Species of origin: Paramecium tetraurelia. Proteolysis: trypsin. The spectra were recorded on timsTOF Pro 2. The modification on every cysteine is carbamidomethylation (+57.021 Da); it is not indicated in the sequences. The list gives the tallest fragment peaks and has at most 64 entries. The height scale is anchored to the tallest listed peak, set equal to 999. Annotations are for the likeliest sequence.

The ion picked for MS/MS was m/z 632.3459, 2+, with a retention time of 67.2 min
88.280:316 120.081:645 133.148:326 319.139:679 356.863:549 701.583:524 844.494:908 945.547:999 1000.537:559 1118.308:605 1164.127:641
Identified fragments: imm. F = 120.081, b3 = 319.139, y8 = 844.494, y9 = 945.547
Ranked matches:
* NGFTGPAFIALR, probability 0.60
* none of these, probability 0.40
Neutral mass: 1262.677 Da